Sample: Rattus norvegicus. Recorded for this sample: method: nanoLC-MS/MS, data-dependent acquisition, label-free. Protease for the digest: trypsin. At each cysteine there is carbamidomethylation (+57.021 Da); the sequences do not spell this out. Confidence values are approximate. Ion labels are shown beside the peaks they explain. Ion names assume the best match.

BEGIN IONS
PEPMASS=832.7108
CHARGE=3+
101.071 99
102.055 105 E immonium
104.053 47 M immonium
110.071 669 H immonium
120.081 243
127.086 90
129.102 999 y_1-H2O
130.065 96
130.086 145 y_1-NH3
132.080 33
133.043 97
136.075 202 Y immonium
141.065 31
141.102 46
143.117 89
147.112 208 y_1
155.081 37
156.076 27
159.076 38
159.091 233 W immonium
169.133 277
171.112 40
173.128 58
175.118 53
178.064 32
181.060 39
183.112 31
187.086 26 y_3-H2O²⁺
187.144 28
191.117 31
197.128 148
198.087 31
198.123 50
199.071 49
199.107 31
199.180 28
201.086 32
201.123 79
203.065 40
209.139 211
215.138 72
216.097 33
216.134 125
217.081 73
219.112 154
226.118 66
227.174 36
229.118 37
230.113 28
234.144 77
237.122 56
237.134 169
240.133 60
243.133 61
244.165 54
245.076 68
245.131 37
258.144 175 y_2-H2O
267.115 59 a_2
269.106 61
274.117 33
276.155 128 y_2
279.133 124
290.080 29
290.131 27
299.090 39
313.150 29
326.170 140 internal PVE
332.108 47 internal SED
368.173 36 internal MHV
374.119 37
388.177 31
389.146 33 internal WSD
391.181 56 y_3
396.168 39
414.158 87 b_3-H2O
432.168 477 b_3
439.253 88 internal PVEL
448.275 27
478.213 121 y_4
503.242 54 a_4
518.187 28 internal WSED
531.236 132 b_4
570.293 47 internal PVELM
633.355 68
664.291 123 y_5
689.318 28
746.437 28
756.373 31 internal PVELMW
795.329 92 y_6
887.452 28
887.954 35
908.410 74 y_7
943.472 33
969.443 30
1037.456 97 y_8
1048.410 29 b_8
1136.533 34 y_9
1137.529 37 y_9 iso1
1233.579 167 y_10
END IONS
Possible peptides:
* YMHVWSEDSKPVELMWSDEK - 0.99
Modifications: none
Elemental formula: C112H162N26O35S2
Calculated mass: 2495.1137 Da
Precursor mass error: -1.3 ppm
Cleavages seen: 13 of 19
Source protein: Alpha-1B-glycoprotein (A1bg, Q9EPH1)
Precursor neutral mass: 2495.111 Da
Order not fixed by the main ion series: Y1-H3, W5-D8, S9-K10